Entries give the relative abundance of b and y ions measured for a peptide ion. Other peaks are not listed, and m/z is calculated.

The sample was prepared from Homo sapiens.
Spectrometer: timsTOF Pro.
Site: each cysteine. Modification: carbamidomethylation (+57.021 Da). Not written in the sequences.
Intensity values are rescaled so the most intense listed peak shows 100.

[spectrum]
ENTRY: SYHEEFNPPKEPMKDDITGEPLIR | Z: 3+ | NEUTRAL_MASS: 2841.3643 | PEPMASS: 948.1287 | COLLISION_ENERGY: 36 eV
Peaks
388.162 (I=52) = b3; 498.340 (I=33) = y4; 517.204 (I=48) = b4; 646.247 (I=24) = b5; 679.804 (I=56) = b11++; 684.404 (I=23) = y6;
742.893 (I=71) = y13++; 785.452 (I=100) = y7; 793.315 (I=41) = b6; 807.414 (I=33) = y14++; 857.898 (I=31) = b14++; 898.536 (I=26) = y8;
907.358 (I=22) = b7; 919.988 (I=73) = y16++; 968.514 (I=40) = y17++; 972.925 (I=27) = b16++; 1013.563 (I=28) = y9; 1025.536 (I=66) = y18++;
1029.467 (I=49) = b17++; 1079.991 (I=65) = b18++; 1108.502 (I=44) = b19++; 1128.589 (I=24) = y10; 1163.591 (I=43) = y20++; 1173.023 (I=65) = b20++;
1228.112 (I=22) = y21++

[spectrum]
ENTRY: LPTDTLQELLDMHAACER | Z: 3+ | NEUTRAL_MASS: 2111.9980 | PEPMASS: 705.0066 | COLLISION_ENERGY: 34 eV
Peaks
211.144 (I=73) = b2; 304.162 (I=25) = y2; 372.166 (I=46) = y6++; 427.219 (I=39) = b4; 437.687 (I=90) = y7++; 464.192 (I=71) = y3;
495.200 (I=92) = y8++; 528.266 (I=40) = b5; 535.229 (I=79) = y4; 551.742 (I=72) = y9++; 606.266 (I=81) = y5; 608.284 (I=100) = y10++;
641.350 (I=39) = b6; 672.805 (I=38) = y11++; 736.835 (I=37) = y12++; 743.325 (I=45) = y6; 754.377 (I=55) = b13++; 769.409 (I=60) = b7;
789.895 (I=61) = b14++; 793.377 (I=41) = y13++; 825.414 (I=9) = b15++; 843.901 (I=55) = y14++; 874.366 (I=22) = y7; 898.452 (I=24) = b8;
901.414 (I=61) = y15++; 951.938 (I=65) = y16++; 969.950 (I=13) = b17++; 989.393 (I=18) = y8; 1000.464 (I=39) = y17++; 1011.536 (I=38) = b9;
1102.477 (I=24) = y9; 1215.561 (I=58) = y10; 1239.647 (I=23) = b11; 1344.604 (I=29) = y11

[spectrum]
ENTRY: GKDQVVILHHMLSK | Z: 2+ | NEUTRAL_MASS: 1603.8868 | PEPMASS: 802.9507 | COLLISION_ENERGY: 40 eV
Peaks
234.145 (I=31) = y2; 301.151 (I=29) = b3; 347.229 (I=44) = y3; 429.209 (I=71) = b4; 478.269 (I=15) = y4; 528.278 (I=84) = b5;
615.328 (I=44) = y5; 627.346 (I=47) = b6; 740.430 (I=60) = b7; 752.387 (I=100) = y6; 853.514 (I=50) = b8; 865.471 (I=73) = y7;
978.555 (I=43) = y8; 990.573 (I=27) = b9; 1077.624 (I=45) = y9; 1127.632 (I=17) = b10; 1176.692 (I=42) = y10; 1258.672 (I=32) = b11;
1304.751 (I=36) = y11; 1371.757 (I=22) = b12; 1419.778 (I=7) = y12

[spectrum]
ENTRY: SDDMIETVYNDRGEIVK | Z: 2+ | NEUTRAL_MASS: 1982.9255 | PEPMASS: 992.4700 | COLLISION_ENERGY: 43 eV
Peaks
246.181 (I=63) = y2; 318.093 (I=66) = b3; 359.265 (I=54) = y3; 449.134 (I=16) = b4; 545.329 (I=18) = y5; 562.218 (I=100) = b5;
691.260 (I=51) = b6; 701.430 (I=46) = y6; 792.308 (I=52) = b7; 891.376 (I=31) = b8; 930.500 (I=72) = y8; 1093.564 (I=58) = y9;
1192.632 (I=18) = y10; 1422.722 (I=34) = y12; 1625.675 (I=39) = b14

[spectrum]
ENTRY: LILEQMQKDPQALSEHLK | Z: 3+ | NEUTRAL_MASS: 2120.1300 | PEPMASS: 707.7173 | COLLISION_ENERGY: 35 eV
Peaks
227.175 (I=38) = b2; 260.197 (I=42) = y2; 340.259 (I=27) = b3; 397.256 (I=26) = y3; 469.302 (I=21) = b4; 511.785 (I=100) = y9++;
526.298 (I=56) = y4; 550.294 (I=47) = b9++; 569.299 (I=38) = y10++; 597.361 (I=18) = b5; 598.821 (I=19) = b10++; 613.330 (I=82) = y5;
633.346 (I=40) = y11++; 662.850 (I=36) = b11++; 697.375 (I=47) = y12++; 698.369 (I=32) = b12++; 726.414 (I=36) = y6; 762.896 (I=55) = y13++;
797.452 (I=57) = y7; 798.427 (I=39) = b14++; 826.925 (I=34) = y14++; 856.460 (I=18) = b7; 891.446 (I=23) = y15++; 925.510 (I=16) = y8;
931.477 (I=27) = b16++; 947.988 (I=53) = y16++; 1004.530 (I=46) = y17++; 1022.563 (I=29) = y9; 1099.582 (I=8) = b9; 1137.590 (I=16) = y10;
1265.685 (I=14) = y11; 1393.743 (I=7) = y12; 1524.784 (I=42) = y13

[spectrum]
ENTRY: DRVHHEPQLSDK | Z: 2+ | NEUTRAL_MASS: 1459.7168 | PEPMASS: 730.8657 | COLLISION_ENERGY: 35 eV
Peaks
262.140 (I=100) = y2; 272.135 (I=24) = b2; 349.172 (I=26) = y3; 371.204 (I=9) = b3; 462.256 (I=42) = y4; 508.263 (I=97) = b4;
645.322 (I=57) = b5; 687.367 (I=39) = y6; 774.364 (I=70) = b6; 816.410 (I=23) = y7; 871.417 (I=39) = b7; 953.469 (I=44) = y8;
999.476 (I=18) = b8; 1090.528 (I=37) = y9; 1112.560 (I=22) = b9; 1189.596 (I=33) = y10; 1199.592 (I=30) = b10

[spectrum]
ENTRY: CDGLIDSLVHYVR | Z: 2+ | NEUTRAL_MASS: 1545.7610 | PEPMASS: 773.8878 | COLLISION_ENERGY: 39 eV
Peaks
274.187 (I=8) = y2; 276.065 (I=18) = b2; 333.086 (I=100) = b3; 437.251 (I=23) = y3; 446.170 (I=32) = b4; 559.254 (I=3) = b5;
574.310 (I=43) = y4; 673.378 (I=32) = y5; 674.281 (I=10) = b6; 761.313 (I=7) = b7; 786.462 (I=18) = y6; 873.494 (I=16) = y7;
988.521 (I=17) = y8; 1101.605 (I=16) = y9; 1110.525 (I=11) = b10; 1214.689 (I=7) = y10; 1271.711 (I=4) = y11; 1386.738 (I=16) = y12

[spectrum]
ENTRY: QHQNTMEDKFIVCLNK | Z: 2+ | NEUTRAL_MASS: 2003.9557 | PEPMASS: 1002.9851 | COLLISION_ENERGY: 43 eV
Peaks
261.156 (I=41) = y2; 266.125 (I=60) = b2; 394.183 (I=36) = b3; 508.226 (I=89) = b4; 534.270 (I=70) = y4; 609.274 (I=100) = b5;
633.339 (I=78) = y5; 746.423 (I=16) = y6; 984.384 (I=83) = b8; 1021.586 (I=16) = y8; 1265.656 (I=89) = y10; 1396.696 (I=16) = y11